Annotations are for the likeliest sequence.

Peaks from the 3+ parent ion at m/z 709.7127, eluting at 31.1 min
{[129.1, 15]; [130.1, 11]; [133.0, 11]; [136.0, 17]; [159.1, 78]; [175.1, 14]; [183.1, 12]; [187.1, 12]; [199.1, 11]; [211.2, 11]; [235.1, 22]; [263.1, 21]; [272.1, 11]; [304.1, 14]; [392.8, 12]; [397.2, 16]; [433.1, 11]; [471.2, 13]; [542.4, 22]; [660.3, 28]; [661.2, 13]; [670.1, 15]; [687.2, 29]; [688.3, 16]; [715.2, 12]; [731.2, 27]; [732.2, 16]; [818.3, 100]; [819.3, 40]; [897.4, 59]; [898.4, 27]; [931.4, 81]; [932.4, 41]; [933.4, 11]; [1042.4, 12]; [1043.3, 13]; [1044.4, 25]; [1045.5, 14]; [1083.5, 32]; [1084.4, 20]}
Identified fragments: 159.1 -> Imm-W | 175.1 -> y1 | 272.1 -> b2-17 | 304.1 -> y2 | 392.8 -> b7^2 | 433.1 -> y3 | 542.4 -> b9^2 | 660.3 -> y5 | 661.2 -> y5+i | 687.2 -> b6 | 688.3 -> b6+i | 731.2 -> y6 | 732.2 -> y6+i | 818.3 -> y7 | 819.3 -> y7+i | 897.4 -> b8 | 898.4 -> b8+i | 931.4 -> y8 | 932.4 -> y8+i | 1044.4 -> y9 | 1045.5 -> y9+i | 1083.5 -> b9 | 1084.4 -> b9+i
First choice: KC(+57.02)PTSIPLWILSANLEER
Chance of being right: 0.99
Modified residues: carbamidomethylation on C2
Theoretical neutral mass: 2126.1194 Da
Precursor error: -1.5 ppm
Backbone bonds with an ion: 11 of 17
Protein: Pre-mRNA-processing factor 6 (Prp6, Q9VVU6)
Protein's organism: Drosophila melanogaster
Measured neutral mass: 2126.116 Da
Stretches of unproven order: K1-I6, N14-L15

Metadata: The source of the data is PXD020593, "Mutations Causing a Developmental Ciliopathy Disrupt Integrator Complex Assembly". Organisms in this study: Drosophila melanogaster and Homo sapiens. Proteins were digested with trypsin. Recorded on Orbitrap Fusion. Fragment masses are of low resolution, good to about 0.5 m/z.